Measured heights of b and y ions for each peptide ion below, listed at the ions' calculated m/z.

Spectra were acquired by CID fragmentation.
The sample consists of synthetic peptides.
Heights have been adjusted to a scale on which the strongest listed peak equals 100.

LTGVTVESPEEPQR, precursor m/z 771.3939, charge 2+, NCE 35
272.160; 1 (b3)
371.229; 8 (b4)
400.230; 30 (y3)
472.277; 5 (b5)
486.225; 2 (y8++)
529.273; 12 (y4)
535.759; 7 (y9++)
571.345; 16 (b6)
586.283; 3 (y10++)
635.817; 2 (y11++)
658.315; 5 (y5)
664.328; 14 (y12++)
700.388; 15 (b7)
714.852; 3 (y13++)
755.368; 62 (y6)
787.420; 8 (b8)
842.400; 94 (y7)
971.443; 100 (y8)
1013.515; 6 (b10)
1070.511; 33 (y9)
1142.558; 19 (b11)
1171.559; 67 (y10)
1270.627; 2 (y11)
1327.649; 5 (y12)
1367.669; 3 (b13)

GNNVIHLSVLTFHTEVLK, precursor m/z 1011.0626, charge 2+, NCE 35
359.265; 3 (y3)
385.183; 6 (b4)
467.759; 2 (b9++)
488.308; 8 (y4)
498.267; 5 (b5)
574.825; 1 (b11++)
589.356; 13 (y5)
593.845; 2 (y10++)
635.326; 25 (b6)
637.361; 2 (y11++)
648.359; 1 (b12++)
693.903; 2 (y12++)
716.888; 3 (b13++)
726.414; 21 (y6)
748.410; 66 (b7)
762.433; 31 (y13++)
767.412; 8 (b14++)
818.975; 18 (y14++)
831.934; 12 (b15++)
835.442; 14 (b8)
868.509; 13 (y15++)
873.483; 18 (y7)
881.468; 76 (b16++)
925.530; 27 (y16++)
934.510; 20 (b9)
938.010; 75 (b17++)
974.531; 39 (y8)
982.552; 4 (y17++)
1047.595; 33 (b10)
1087.615; 45 (y9)
1148.642; 13 (b11)
1186.683; 23 (y10)
1273.715; 100 (y11)
1295.711; 8 (b12)
1386.799; 48 (y12)
1432.770; 10 (b13)
1523.858; 59 (y13)
1533.817; 3 (b14)
1636.942; 21 (y14)
1662.860; 7 (b15)
1761.928; 3 (b16)
1875.012; 2 (b17)

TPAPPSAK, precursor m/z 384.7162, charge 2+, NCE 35
199.108; 24 (b2)
250.147; 3 (y5++)
270.145; 22 (b3)
285.666; 13 (y6++)
334.192; 100 (y7++)
367.198; 3 (b4)
402.235; 8 (y4)
499.287; 47 (y5)
570.325; 55 (y6)
622.320; 2 (b7)
667.377; 4 (y7)

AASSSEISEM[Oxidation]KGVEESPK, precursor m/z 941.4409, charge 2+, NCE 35
331.198; 29 (y3)
404.178; 8 (b5)
460.240; 22 (y4)
510.755; 6 (y9++)
533.220; 14 (b6)
569.258; 4 (b11++)
575.276; 4 (y10++)
589.283; 45 (y5)
597.769; 2 (b12++)
618.792; 4 (y11++)
646.304; 20 (b7)
647.303; 6 (b13++)
675.334; 6 (y12++)
688.351; 10 (y6)
711.824; 6 (b14++)
733.336; 12 (b8)
739.856; 10 (y13++)
745.373; 90 (y7)
776.346; 6 (b15++)
783.372; 14 (y14++)
819.862; 12 (b16++)
826.888; 41 (y15++)
862.379; 18 (b9)
868.388; 6 (b17++)
870.404; 35 (y16++)
873.468; 35 (y8)
905.922; 37 (y17++)
1009.414; 4 (b10)
1020.503; 39 (y9)
1137.509; 12 (b11)
1149.546; 22 (y10)
1194.531; 8 (b12)
1236.578; 100 (y11)
1293.599; 31 (b13)
1349.662; 37 (y12)
1422.642; 20 (b14)
1478.704; 6 (y13)
1551.684; 22 (b15)
1638.716; 27 (b16)

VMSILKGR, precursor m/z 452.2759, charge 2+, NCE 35
175.119; 9 (y1)
231.116; 14 (b2)
232.140; 12 (y2)
237.163; 2 (y4++)
293.705; 4 (y5++)
318.148; 9 (b3)
336.709; 1 (b6++)
337.221; 62 (y6++)
360.235; 24 (y3)
365.220; 2 (b7++)
402.742; 52 (y7++)
431.232; 14 (b4)
473.319; 42 (y4)
544.316; 5 (b5)
586.404; 17 (y5)
672.411; 1 (b6)
673.436; 100 (y6)
729.433; 4 (b7)
804.476; 5 (y7)

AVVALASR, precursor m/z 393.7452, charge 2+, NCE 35
171.113; 43 (b2)
175.119; 6 (y1)
223.640; 2 (y4++)
259.158; 3 (y5++)
262.151; 19 (y2)
270.181; 24 (b3)
308.692; 45 (y6++)
333.188; 40 (y3)
341.218; 26 (b4)
358.227; 5 (y7++)
446.272; 36 (y4)
454.302; 37 (b5)
517.309; 55 (y5)
525.340; 16 (b6)
612.372; 5 (b7)
616.378; 100 (y6)

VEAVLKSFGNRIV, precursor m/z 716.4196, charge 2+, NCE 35
229.118; 11 (b2)
300.155; 24 (b3)
387.271; 2 (y3)
399.224; 11 (b4)
460.769; 5 (y8++)
501.314; 4 (y4)
512.308; 10 (b5)
517.311; 6 (y9++)
558.336; 19 (y5)
566.846; 7 (y10++)
601.338; 19 (b11++)
602.364; 32 (y11++)
640.403; 4 (b6)
657.880; 29 (b12++)
666.885; 16 (y12++)
705.404; 19 (y6)
727.435; 5 (b7)
792.436; 100 (y7)
874.503; 4 (b8)
920.531; 56 (y8)
931.525; 2 (b9)
1033.615; 37 (y9)
1045.568; 1 (b10)
1132.684; 4 (y10)
1203.721; 5 (y11)

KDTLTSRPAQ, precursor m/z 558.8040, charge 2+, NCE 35
218.114; 3 (y2)
244.129; 26 (b2)
315.166; 20 (y3)
330.177; 1 (y6++)
345.177; 10 (b3)
386.719; 1 (y7++)
401.725; 2 (b7++)
450.251; 5 (b8++)
458.261; 11 (b4)
471.267; 19 (y4)
485.769; 21 (b9++)
494.757; 13 (y9++)
646.341; 2 (b6)
659.347; 90 (y6)
772.431; 37 (y7)
802.442; 30 (b7)
873.479; 74 (y8)
899.495; 2 (b8)
970.532; 20 (b9)
988.506; 100 (y9)

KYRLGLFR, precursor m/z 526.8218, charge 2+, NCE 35
175.119; 42 (y1)
246.650; 6 (y4++)
292.166; 6 (b2)
303.192; 3 (y5++)
322.187; 9 (y2)
366.232; 6 (b6++)
381.243; 30 (y6++)
435.271; 6 (y3)
439.766; 15 (b7++)
448.267; 36 (b3)
462.774; 64 (y7++)
492.293; 33 (y4)
561.351; 6 (b4)
605.377; 100 (y5)
618.372; 6 (b5)
731.456; 21 (b6)
761.478; 9 (y6)
878.525; 82 (b7)
924.541; 3 (y7)

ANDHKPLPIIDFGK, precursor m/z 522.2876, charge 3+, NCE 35
186.087; 3 (b2)
204.134; 2 (y2)
283.638; 1 (b5++)
301.114; 3 (b3)
332.164; 1 (b6++)
351.203; 56 (y3)
388.706; 44 (b7++)
395.229; 72 (y7++)
437.233; 15 (b8++)
438.173; 5 (b4)
466.230; 10 (y4)
493.775; 34 (b9++)
500.297; 4 (y9++)
550.317; 8 (b10++)
564.345; 5 (y10++)
566.268; 7 (b5)
579.314; 46 (y5)
607.830; 100 (b11++)
632.874; 20 (y11++)
663.321; 2 (b6)
681.364; 7 (b12++)
690.388; 18 (y12++)
692.398; 20 (y6)
709.875; 9 (b13++)
747.409; 1 (y13++)
776.405; 48 (b7)
789.451; 55 (y7)
999.587; 8 (y9)

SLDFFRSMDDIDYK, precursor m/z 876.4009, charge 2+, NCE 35
310.176; 35 (y2)
316.150; 2 (b3)
425.203; 6 (y3)
463.219; 2 (b4)
538.287; 20 (y4)
607.761; 1 (b10++)
645.295; 10 (y10++)
653.314; 31 (y5)
718.829; 36 (y11++)
721.816; 2 (b12++)
766.388; 7 (b6)
768.341; 4 (y6)
776.343; 10 (y12++)
803.348; 2 (b13++)
832.885; 9 (y13++)
853.420; 3 (b7)
899.382; 5 (y7)
984.461; 6 (b8)
986.414; 5 (y8)
1099.488; 52 (b9)
1142.515; 2 (y9)
1214.515; 51 (b10)
1289.583; 2 (y10)
1327.599; 14 (b11)
1436.651; 1 (y11)
1442.626; 100 (b12)
1551.678; 1 (y12)
1605.689; 15 (b13)

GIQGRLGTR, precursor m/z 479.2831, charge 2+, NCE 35
171.113; 29 (b2)
175.119; 67 (y1)
276.167; 16 (y2)
299.171; 20 (b3)
301.690; 7 (y5++)
330.201; 18 (y6++)
333.188; 69 (y3)
341.703; 2 (b7++)
356.193; 22 (b4)
392.227; 2 (b8++)
394.230; 58 (y7++)
446.272; 100 (y4)
450.772; 20 (y8++)
512.294; 51 (b5)
602.373; 4 (y5)
625.378; 27 (b6)
659.395; 20 (y6)
682.399; 16 (b7)
783.447; 78 (b8)
787.453; 9 (y7)